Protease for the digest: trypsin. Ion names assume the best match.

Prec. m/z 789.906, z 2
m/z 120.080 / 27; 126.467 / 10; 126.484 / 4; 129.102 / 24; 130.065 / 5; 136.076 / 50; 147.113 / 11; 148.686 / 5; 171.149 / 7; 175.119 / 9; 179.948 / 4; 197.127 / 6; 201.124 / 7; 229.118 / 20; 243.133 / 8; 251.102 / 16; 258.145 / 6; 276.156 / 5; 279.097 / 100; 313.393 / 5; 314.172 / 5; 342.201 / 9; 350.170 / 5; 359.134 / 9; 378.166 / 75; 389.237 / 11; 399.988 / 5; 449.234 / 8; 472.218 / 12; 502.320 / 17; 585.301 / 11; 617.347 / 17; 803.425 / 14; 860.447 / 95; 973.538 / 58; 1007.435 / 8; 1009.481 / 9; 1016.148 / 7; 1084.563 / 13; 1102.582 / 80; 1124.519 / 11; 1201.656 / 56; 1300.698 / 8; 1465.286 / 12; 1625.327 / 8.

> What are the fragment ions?
147.113 -> y1 +K, 276.156 -> y2 +E, 389.237 -> y3 +I, 502.320 -> y4 +L, 617.347 -> y5 +D, 803.425 -> y6 +W, 860.447 -> y7 +G, 973.538 -> y8 +L, 1102.582 -> y9 +E, 1201.656 -> y10 +V, 1300.698 -> y11 +V, 279.097 -> b2 +YD, 378.166 -> b3 +V, 129.102 -> y1-H2O, 258.145 -> y2-H2O, 1084.563 -> y9-H2O, 251.102 -> a2, 350.170 -> a3, 201.124 -> internal VE-CO, 229.118 -> internal VE, 243.133 -> internal EL, 314.172 -> internal DVV, 342.201 -> internal VEL, 359.134 -> internal GWD, 472.218 -> internal LGWD, 136.076 -> Imm-Y

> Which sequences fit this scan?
{"YDVVELGWDLIEK": "confident, 99%"}